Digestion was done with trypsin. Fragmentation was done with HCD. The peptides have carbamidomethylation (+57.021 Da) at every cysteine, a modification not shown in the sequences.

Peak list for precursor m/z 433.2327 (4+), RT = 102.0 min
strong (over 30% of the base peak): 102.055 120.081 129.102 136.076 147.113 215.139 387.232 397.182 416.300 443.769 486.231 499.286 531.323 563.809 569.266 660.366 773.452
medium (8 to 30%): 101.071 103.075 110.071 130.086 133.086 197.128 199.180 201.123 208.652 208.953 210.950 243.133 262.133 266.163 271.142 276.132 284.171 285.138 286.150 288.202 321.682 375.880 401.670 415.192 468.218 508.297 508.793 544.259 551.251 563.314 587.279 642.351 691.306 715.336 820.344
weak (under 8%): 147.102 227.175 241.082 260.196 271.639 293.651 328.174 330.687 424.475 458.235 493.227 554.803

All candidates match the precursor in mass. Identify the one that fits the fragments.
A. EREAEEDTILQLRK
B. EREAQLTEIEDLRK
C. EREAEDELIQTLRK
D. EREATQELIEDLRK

Answer: D
In terms of matched b and y ions, the counts are 6 for A, 12 for B, 6 for C and 16 for D.

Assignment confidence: near certain, 99%
Assignments: 101.07 (imm. Q), 102.06 (a1), 129.10 (y1-18), 130.09 (y1-17), 147.11 (y1), 199.18 (int(LI-28)), 208.65 (y3^2+), 215.14 (int(EL-28)), 227.18 (int(LI)), 243.13 (int(EL)), 266.16 (y4^2+), 285.14 (b5-18^2+), 286.15 (b2), 321.68 (y5-18^2+), 330.69 (y5^2+), 387.23 (y6^2+), 397.18 (b3-18), 415.19 (b3), 416.30 (y3), 443.77 (y7^2+), 458.24 (a4), 468.22 (b4-18), 486.23 (b4), 499.29 (y8-18^2+), 508.30 (y8^2+), 531.32 (y4), 563.31 (y9-18^2+), 563.81 (y9-17^2+), 569.27 (b5-18), 587.28 (b5), 642.35 (y5-18), 660.37 (y5), 715.34 (b6), 773.45 (y6)